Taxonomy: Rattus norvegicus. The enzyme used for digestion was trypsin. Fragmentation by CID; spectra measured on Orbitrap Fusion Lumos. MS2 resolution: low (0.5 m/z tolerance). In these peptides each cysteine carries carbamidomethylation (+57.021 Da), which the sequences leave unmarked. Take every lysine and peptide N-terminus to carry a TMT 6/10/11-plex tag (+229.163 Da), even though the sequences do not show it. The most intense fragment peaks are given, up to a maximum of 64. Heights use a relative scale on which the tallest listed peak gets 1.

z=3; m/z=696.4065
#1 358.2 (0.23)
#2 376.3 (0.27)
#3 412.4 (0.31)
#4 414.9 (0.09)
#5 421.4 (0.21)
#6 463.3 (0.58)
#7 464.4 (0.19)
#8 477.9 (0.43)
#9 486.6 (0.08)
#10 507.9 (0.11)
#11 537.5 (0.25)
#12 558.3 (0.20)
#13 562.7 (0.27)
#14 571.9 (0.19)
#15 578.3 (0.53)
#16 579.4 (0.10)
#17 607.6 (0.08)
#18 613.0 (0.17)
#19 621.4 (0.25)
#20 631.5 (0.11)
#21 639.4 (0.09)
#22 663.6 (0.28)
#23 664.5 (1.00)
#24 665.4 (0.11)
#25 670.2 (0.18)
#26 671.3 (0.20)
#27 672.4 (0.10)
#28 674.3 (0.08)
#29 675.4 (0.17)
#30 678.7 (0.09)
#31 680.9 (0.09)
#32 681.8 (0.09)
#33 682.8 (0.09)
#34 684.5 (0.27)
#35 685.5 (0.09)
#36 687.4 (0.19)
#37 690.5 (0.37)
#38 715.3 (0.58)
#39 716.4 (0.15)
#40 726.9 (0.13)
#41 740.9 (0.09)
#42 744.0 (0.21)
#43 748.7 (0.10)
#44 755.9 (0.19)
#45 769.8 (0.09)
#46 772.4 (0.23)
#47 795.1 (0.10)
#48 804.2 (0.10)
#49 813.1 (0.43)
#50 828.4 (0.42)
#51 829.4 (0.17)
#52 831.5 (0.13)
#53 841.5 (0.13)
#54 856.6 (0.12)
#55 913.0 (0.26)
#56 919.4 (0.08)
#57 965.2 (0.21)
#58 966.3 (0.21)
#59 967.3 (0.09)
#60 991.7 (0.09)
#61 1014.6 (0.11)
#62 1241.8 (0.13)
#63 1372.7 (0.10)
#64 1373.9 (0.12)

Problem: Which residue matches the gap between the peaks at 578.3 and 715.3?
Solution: The gap amounts to 137.0; the matching residue is histidine (H) at residue mass 137.1.

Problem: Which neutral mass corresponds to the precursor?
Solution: 2086.198 Da, i.e. (m/z − 1.00728) × 3.

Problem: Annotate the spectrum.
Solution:
y1 +K: 376.3
y2 +S: 463.3
y3 +D: 578.3
y4 +H: 715.3
y5 +L: 828.4
y5 2+: 414.9
y7 +SV: 1014.6
y7 2+: 507.9
b5: 671.3
b6 +T: 772.4
b9 2+ +SLT: 537.5
b12 +SVL: 1372.7
b13 2+ +H: 755.9
b14 2+ +D: 813.1
b15 2+ +S: 856.6
b8-H2O 2+: 477.9
b10-H2O 2+: 571.9
b11-H2O 2+: 621.4
y1-H2O or y4 2+: 358.2
b4 or y8 2+: 558.3
b7-H2O or y14-H2O 2+: 841.5
prec-H2O 3+: 690.5
y2 isotope: 464.4
y3 isotope: 579.4
b5 isotope: 672.4
y4 isotope: 716.4
y5 isotope: 829.4

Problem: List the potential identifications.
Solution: GTAVLTSLTSVLHDSK
Match probability: 0.99

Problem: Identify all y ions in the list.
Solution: y1, y2, y3, y4, y5 and y7.

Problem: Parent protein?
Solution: Cytochrome P450 2C13, male-specific (Cyp2c13, P20814), residues 384 to 399.

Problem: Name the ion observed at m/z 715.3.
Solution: You are looking at y4 at m/z 715.3, which corresponds to the last 4 residues (HDSK), charge 1+.